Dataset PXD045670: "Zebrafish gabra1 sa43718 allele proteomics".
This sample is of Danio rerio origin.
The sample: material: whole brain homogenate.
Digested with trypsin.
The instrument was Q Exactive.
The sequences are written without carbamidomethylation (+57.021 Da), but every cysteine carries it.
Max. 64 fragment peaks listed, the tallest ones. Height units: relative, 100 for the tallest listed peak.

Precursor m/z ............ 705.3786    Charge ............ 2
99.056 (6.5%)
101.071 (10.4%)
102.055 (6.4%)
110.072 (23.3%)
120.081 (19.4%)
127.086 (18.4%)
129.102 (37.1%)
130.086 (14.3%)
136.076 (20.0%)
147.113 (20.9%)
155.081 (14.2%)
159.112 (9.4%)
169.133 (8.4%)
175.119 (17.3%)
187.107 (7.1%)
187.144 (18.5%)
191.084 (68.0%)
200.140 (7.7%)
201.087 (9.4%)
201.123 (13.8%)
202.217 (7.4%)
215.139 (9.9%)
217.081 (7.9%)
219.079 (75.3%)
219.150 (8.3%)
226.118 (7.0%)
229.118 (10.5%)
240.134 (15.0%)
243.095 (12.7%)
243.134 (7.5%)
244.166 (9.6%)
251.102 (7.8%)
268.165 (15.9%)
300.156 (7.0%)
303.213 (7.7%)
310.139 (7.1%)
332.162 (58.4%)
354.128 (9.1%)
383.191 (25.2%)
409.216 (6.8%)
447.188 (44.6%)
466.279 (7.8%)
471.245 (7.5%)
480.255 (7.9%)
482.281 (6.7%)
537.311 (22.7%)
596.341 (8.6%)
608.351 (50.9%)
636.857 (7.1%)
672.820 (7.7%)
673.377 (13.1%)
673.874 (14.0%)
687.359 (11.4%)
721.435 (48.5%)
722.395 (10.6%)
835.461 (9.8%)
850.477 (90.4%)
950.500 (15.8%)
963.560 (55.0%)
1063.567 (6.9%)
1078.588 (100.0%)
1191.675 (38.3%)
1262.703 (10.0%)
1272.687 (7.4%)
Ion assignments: 147.113 -> y1, 303.213 -> y2, 466.279 -> y3, 537.311 -> y4, 608.351 -> y5, 721.435 -> y6, 850.477 -> y7, 963.560 -> y8, 482.281 -> y8^2, 1078.588 -> y9, 1191.675 -> y10, 596.341 -> y10^2, 1262.703 -> y11, 219.079 -> b2, 332.162 -> b3, 447.188 -> b4, 129.102 -> y1-18, 130.086 -> y1-17, 155.081 -> b2-64, 268.165 -> b3-64, 383.191 -> b4-64, 191.084 -> a2, 673.377 -> prec-64^2, 201.123 -> internal-LD-28, 215.139 -> internal-IE-28, 229.118 -> internal-LD, 243.134 -> internal-IE, 300.156 -> internal-ALD, 471.245 -> internal-LDIE, 102.055 -> E immonium, 136.076 -> Y immonium, 673.874 -> prec-64^2 isotope
Matches: {"M[Oxidation]ALDIEIAAYRK": "99%"}
Formula: C62H104N16O19S
Calculated mass: 1408.7384 Da
Mass error: +3.0 ppm
Intensity explained: 73%
Cleavages seen: 11 of 11
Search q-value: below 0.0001